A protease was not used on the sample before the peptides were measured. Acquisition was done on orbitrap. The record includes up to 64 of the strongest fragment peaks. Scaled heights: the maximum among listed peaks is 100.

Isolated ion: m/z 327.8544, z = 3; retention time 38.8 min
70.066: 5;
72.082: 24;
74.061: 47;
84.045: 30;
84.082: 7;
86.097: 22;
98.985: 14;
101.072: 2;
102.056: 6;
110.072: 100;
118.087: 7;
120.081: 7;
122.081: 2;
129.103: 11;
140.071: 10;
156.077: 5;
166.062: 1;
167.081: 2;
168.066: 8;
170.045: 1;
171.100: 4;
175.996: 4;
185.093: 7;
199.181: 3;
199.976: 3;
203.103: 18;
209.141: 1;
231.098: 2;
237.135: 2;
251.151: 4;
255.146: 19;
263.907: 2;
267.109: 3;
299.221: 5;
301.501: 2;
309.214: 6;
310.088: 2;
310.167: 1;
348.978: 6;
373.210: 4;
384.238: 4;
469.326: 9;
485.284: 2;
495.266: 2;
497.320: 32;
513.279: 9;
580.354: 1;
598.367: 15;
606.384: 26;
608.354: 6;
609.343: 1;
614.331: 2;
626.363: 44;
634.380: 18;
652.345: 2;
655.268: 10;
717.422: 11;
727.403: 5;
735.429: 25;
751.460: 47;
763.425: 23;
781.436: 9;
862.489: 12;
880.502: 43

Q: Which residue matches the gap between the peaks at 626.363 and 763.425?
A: Here the gap is 137.062, a match for histidine (H) with its residue mass of 137.059.

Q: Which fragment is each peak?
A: 110.07 = Imm-H | 74.06 = a_1 | 626.36 = b_6 | 880.50 = y_8 | 735.43 = a_7 | 763.43 = b_7 | 86.10 = Imm-L/I | 203.10 = b_2 | 598.37 = a_6 | 862.49 = y_8-H2O | 513.28 = b_5 | 185.09 = b_2-H2O | 608.35 = b_6-H2O | 70.07 = Imm-P | 373.21 = b_7-H2O 2+ | 251.15 = int(LH) | 495.27 = b_5-H2O | 485.28 = a_5 | 609.34 = b_6-NH3

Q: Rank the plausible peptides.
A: TTPRGLHSL (probable)

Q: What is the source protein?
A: Retinitis pigmentosa 1-like 1 protein (RP1L1, Q8IWN7), residues 82 to 90.

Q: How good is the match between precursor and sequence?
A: The deviation from the calculated m/z of 327.8541 is +1.1 ppm.

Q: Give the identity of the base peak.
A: The annotation at m/z 110.072 is Imm-H, which stands for the immonium ion of histidine.

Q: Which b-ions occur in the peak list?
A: b2, b5, b6 and b7.